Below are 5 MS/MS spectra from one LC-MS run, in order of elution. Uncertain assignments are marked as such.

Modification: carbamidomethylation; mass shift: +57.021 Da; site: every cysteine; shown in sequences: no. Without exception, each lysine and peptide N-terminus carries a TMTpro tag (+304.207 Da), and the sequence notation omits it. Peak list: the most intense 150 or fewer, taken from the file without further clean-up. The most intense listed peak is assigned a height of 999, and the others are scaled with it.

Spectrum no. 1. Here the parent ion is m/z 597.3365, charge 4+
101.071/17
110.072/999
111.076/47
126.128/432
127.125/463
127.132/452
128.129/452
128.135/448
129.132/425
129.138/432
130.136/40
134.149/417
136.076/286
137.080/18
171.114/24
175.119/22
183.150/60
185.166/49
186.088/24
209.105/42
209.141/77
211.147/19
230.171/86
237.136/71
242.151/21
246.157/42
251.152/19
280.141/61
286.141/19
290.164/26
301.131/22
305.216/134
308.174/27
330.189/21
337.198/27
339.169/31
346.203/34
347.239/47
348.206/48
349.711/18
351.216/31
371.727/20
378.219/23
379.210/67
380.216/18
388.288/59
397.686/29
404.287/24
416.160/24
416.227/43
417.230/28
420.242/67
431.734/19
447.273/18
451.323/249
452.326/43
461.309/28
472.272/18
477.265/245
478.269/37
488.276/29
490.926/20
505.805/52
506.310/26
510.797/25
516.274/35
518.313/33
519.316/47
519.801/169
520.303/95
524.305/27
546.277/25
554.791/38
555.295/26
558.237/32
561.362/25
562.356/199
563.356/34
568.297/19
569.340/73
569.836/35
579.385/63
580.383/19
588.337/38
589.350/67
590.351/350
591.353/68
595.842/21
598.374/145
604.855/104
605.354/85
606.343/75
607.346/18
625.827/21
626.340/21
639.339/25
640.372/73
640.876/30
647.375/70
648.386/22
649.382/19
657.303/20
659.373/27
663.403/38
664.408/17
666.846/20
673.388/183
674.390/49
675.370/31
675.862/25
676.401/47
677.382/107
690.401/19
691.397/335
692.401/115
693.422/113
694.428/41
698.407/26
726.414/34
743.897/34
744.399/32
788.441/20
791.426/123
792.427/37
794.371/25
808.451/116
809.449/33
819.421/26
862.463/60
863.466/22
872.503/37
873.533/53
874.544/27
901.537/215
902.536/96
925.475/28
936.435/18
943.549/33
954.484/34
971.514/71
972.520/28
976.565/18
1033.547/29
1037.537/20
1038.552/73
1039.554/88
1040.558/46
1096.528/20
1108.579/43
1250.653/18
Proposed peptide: NGLTPLHVAAHYDNQK 0.99
Peak identities:
110.072,immonium H
127.125,reporter ion
127.132,reporter ion
128.129,reporter ion
128.135,reporter ion
126.128,reporter ion
129.138,reporter ion
129.132,reporter ion
134.149,reporter ion
136.076,immonium Y
451.323,y(1)
477.265,y(5)-H2O^2
562.356,y(2)-NH3
673.388,b(4)-NH3
305.216,tag ion
791.426,y(4)-NH3
808.451,y(4)
693.422,y(3)
971.514,y(5)
379.210,internal HVAA
589.350,internal PLHVAA
579.385,y(2)
280.141,internal AAH
674.390,b(4)-NH3 iso1
348.206,internal PLH
676.401,y(3)-NH3
519.316,b(7)^2
111.076,immonium H iso1
1108.579,y(6)
452.326,y(1) iso1
694.428,y(3) iso1
130.136,reporter ion
554.791,y(6)^2
792.427,y(4)-NH3 iso1
743.897,y(10)^2
563.356,y(2)-NH3 iso1
954.484,y(5)-NH3
518.313,internal PLHVA
809.449,y(4) iso1
744.399,y(10)^2 iso1
675.370,y(9)^2
972.520,y(5) iso1
308.174,internal HVA
555.295,y(6)^2 iso1
546.277,y(6)-NH3^2
561.362,a(3)
510.797,b(7)-NH3^2
416.160,internal HYD
242.151,internal VAA
625.827,y(8)^2
666.846,y(9)-NH3^2
690.401,b(4)
580.383,y(2) iso1
137.080,immonium Y iso1
380.216,internal HVAA iso1
1250.653,y(8)
447.273,internal PLHV
101.071,immonium Q

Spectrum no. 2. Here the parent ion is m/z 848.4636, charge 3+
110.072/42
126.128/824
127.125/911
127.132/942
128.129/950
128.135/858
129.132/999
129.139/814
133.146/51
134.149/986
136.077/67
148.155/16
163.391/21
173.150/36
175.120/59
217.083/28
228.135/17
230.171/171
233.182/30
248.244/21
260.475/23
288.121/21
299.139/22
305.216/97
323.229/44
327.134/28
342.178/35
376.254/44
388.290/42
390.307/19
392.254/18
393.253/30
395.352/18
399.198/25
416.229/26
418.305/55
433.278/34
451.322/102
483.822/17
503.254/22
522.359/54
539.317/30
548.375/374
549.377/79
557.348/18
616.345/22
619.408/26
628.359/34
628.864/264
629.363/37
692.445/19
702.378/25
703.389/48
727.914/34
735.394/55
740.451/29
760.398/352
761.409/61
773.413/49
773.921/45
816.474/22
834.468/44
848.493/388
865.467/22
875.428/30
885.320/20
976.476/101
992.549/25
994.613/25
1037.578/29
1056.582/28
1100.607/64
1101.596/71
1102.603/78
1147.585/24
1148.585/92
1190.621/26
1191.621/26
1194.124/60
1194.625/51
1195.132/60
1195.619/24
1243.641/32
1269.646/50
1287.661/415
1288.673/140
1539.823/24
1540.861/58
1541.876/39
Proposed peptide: QKEFDPTITDGSLSGPSR 0.99
Peak identities:
129.132,reporter ion
134.149,reporter ion
128.129,reporter ion
127.132,reporter ion
127.125,reporter ion
128.135,reporter ion
126.128,reporter ion
129.139,reporter ion
1287.661,y(13)
760.398,y(8)
628.864,b(5)^2
1288.673,y(13) iso1
976.476,y(10)
305.216,tag ion
175.120,y(1)
133.146,reporter ion
1269.646,y(13)-H2O
629.363,b(5)^2 iso1
342.178,y(3)-NH3
727.914,b(7)^2
433.278,b(1)
875.428,y(9)
416.229,y(4)
399.198,y(4)-NH3
616.345,y(6)

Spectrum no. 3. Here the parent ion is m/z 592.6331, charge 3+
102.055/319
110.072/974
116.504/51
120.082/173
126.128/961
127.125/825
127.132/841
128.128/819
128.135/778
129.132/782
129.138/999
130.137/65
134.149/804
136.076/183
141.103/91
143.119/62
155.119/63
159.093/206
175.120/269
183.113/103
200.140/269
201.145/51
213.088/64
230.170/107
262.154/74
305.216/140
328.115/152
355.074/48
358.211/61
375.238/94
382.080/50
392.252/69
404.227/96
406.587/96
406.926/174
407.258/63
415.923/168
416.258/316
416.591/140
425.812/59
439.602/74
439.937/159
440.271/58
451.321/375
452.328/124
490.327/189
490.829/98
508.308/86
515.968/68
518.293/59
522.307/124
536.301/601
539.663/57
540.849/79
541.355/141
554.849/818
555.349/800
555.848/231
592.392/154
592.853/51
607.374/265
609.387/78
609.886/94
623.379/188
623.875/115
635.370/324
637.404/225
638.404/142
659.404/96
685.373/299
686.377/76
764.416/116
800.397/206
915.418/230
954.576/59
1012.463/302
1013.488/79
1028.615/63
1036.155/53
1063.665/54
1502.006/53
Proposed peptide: SSGVEPDDYFLSR 0.99
Peak identities:
129.138,reporter ion
126.128,reporter ion
127.132,reporter ion
127.125,reporter ion
128.128,reporter ion
134.149,reporter ion
129.132,reporter ion
128.135,reporter ion
536.301,b(3)
635.370,b(4)
102.055,immonium E
1012.463,y(8)
685.373,y(5)
175.120,y(1)
607.374,a(4)
915.418,y(7)
800.397,y(6)
136.076,immonium Y
120.082,immonium F
328.115,internal PDD
305.216,tag ion
522.307,y(4)
764.416,b(5)
375.238,y(3)
508.308,a(3)
686.377,y(5) iso1
262.154,y(2)
392.252,b(1)
130.137,reporter ion
358.211,y(3)-NH3
518.293,b(3)-H2O

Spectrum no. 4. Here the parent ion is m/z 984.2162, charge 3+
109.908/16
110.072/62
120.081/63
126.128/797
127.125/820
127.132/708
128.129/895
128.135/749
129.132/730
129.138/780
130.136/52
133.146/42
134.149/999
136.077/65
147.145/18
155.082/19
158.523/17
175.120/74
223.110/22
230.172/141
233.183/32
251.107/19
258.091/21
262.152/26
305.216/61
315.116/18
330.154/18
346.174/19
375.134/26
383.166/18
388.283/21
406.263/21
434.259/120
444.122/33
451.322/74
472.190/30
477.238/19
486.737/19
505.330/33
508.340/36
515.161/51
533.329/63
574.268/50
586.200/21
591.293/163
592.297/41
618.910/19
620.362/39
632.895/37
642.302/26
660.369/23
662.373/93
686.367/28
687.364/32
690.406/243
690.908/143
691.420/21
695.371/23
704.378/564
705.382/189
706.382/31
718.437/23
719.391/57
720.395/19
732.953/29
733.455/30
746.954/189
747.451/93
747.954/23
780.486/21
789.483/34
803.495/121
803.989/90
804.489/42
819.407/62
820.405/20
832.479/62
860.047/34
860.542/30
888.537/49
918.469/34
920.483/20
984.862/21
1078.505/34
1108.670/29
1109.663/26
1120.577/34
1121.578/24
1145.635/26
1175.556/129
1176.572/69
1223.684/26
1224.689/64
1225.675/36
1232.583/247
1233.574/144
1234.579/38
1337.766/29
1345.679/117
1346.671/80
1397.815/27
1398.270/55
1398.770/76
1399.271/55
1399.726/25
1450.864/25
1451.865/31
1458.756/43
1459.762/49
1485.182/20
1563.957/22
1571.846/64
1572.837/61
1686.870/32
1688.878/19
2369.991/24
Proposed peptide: EVEGLKDLLLGPCVDLPMTSR 0.99
Peak identities:
134.149,reporter ion
128.129,reporter ion
127.125,reporter ion
126.128,reporter ion
129.138,reporter ion
128.135,reporter ion
129.132,reporter ion
127.132,reporter ion
704.378,y(6)
1232.583,y(11)
690.406,b(7)^2
705.382,y(6) iso1
746.954,b(8)^2
591.293,y(5)
690.908,b(7)^2 iso1
1175.556,y(10)
803.495,b(9)^2
434.259,b(1)
1345.679,y(12)
662.373,b(3)
747.451,b(8)^2 iso1
1346.671,y(12) iso1
175.120,y(1)
1571.846,y(14)
533.329,b(2)
819.407,y(7)
832.479,b(5)
305.216,tag ion
1572.837,y(14) iso1
719.391,b(4)
130.136,reporter ion
574.268,y(5)-NH3
1459.762,y(13) iso1
888.537,b(11)^2
1458.756,y(13)
804.489,a(5)
133.146,reporter ion
592.297,y(5) iso1
632.895,b(6)^2
860.047,b(10)^2
1078.505,y(9)
918.469,y(8)
505.330,a(2)
1686.870,y(15)
687.364,y(6)-NH3
706.382,y(6) iso2
860.542,b(10)^2 iso1
472.190,internal PCVD
686.367,y(6)-H2O
262.152,y(2)
375.134,internal CVD
747.954,b(8)^2 iso2
406.263,a(1)
258.091,internal PC
820.405,y(7) iso1
720.395,b(4) iso1
155.082,internal GP
346.174,y(3)-NH3
315.116,internal GPC

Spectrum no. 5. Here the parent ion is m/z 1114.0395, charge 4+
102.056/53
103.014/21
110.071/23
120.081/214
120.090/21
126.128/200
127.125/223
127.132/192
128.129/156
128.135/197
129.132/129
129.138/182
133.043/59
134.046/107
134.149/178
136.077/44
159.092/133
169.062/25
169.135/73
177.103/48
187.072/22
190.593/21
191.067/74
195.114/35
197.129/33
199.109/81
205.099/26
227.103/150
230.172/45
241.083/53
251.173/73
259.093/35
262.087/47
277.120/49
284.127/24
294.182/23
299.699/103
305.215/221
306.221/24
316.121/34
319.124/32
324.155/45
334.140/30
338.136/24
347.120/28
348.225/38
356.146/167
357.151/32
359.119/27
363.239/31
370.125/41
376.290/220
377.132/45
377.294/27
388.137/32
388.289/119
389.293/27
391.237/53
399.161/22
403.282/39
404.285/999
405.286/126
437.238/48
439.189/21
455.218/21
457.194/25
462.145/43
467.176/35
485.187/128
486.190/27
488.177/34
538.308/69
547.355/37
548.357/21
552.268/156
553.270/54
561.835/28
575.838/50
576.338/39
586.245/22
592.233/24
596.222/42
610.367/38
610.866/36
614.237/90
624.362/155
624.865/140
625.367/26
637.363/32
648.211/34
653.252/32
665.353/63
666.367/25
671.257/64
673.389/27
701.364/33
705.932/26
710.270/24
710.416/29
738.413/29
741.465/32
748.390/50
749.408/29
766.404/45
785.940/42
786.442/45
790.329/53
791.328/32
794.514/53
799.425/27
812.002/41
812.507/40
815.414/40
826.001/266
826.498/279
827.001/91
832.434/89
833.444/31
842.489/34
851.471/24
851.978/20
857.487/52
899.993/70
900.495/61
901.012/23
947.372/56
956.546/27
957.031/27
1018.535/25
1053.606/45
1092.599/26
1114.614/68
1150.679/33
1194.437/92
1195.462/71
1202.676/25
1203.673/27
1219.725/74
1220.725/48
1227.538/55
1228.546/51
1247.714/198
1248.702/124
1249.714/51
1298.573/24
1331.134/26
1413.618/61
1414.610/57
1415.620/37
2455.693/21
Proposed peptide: VPPPVFYNKPPEIDITCWDADPVPEEEEGFEGGD 0.60
Peak identities:
404.285,b(1)
826.498,b(9)^2 iso1
826.001,b(9)^2
127.125,reporter ion
305.215,tag ion
376.290,a(1)
120.081,immonium F
126.128,reporter ion
128.135,reporter ion
127.132,reporter ion
129.138,reporter ion
134.149,reporter ion
356.146,internal PEE
552.268,internal PPEID
128.129,reporter ion
159.092,immonium W
129.132,reporter ion
485.187,internal PEEE
405.286,b(1) iso1
827.001,b(9)^2 iso2
614.237,internal PEEEE
191.067,y(2)
538.308,internal PPPVF
671.257,internal PEEEEG
665.353,internal PPEIDI
133.043,immonium C(cam)
553.270,internal PPEID iso1
391.237,internal PPPV
794.514,b(5)
102.056,immonium E
857.487,internal FYNK
324.155,internal PPE
377.132,y(4)
1053.606,internal PVFYNK
136.077,immonium Y
462.145,internal CWD
370.125,internal EEE-H2O
488.177,internal WDAD
357.151,internal PEE iso1
388.137,internal EEE
741.465,internal NKPP
334.140,internal EGF
710.416,internal YNK
359.119,y(4)-H2O
486.190,internal PEEE iso1
377.294,a(1) iso1
710.270,y(7)
338.136,internal PEE-H2O
306.221,tag ion iso1
284.127,internal ADP
294.182,internal PPV
455.218,internal PEID

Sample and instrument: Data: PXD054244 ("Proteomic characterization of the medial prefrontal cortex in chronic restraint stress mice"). Sample species: Mus musculus. Medial prefrontal cortex lysed in SDS buffer with protease inhibitors, reduced with DTT, alkylated with iodoacetamide, acetone precipitated, digested, TMT labelled; LC-MS/MS on Orbitrap Fusion Lumos. Experimental condition: material: medial prefrontal cortex. For digestion, trypsin was used. These spectra were measured on Orbitrap Fusion Lumos.